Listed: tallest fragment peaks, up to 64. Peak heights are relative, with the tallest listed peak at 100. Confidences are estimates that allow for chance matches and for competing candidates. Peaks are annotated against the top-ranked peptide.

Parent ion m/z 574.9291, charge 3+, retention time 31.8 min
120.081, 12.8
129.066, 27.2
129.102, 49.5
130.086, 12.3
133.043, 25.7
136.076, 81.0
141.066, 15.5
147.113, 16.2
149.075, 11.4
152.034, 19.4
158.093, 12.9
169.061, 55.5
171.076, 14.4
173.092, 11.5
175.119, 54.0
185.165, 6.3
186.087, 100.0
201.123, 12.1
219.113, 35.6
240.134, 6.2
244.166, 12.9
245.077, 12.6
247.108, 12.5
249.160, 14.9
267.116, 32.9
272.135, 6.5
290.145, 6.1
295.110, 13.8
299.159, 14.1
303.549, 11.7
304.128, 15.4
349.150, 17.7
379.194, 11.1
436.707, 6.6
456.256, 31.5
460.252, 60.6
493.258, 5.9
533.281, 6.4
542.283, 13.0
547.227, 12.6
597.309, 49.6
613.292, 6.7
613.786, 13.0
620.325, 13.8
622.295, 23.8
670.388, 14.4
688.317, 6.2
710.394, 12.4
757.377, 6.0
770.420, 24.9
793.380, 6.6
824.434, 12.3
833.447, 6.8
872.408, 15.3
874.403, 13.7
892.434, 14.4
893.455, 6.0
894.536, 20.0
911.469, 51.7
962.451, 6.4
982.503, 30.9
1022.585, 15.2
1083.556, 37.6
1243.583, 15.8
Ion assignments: {"y_1 +R": 175.119, "y_2 +D": 290.145, "y_4 +GL": 460.252, "y_5 +H": 597.309, "y_5 2+": 299.159, "y_6 +L": 710.394, "y_7 +N": 824.434, "y_8 +S": 911.469, "y_9 +A": 982.503, "y_10 +T": 1083.556, "y_10 2+": 542.283, "y_11 +C[Carbamidomethyl]": 1243.583, "y_11 2+": 622.295, "b_2 +GQ": 186.087, "b_3 +Y": 349.150, "y_2-H2O": 272.135, "y_8-H2O": 893.455, "y_10-H2O 2+": 533.281, "y_11-H2O 2+": 613.292, "y_11-NH3 2+": 613.786, "b_2-NH3": 169.061, "a_2": 158.093, "internal TA": 173.092, "internal YM-CO": 267.116, "internal YM": 295.110, "imm. C(cam)": 133.043, "imm. Y": 136.076}
Top hit: GQYMC[Carbamidomethyl]TASNLHGLDR
Match probability: 99%
Modified residues: carbamidomethylation on C5
Bonds covered: 12 of 14
From protein: Matrix-remodeling-associated protein 5 (MXRA5, Q9NR99)
Species: Homo sapiens

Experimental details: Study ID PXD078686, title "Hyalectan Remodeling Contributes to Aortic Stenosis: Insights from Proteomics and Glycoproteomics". Sample: Homo sapiens. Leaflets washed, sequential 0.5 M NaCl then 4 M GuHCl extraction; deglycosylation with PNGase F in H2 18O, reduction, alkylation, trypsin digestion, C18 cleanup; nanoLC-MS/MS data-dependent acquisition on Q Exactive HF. Experimental condition: material: aortic valve leaflet; extract: 4 M guanidine hydrochloride extract (core matrisome), deglycosylated. Protein cleavage by trypsin. Acquisition: HCD on Q Exactive HF.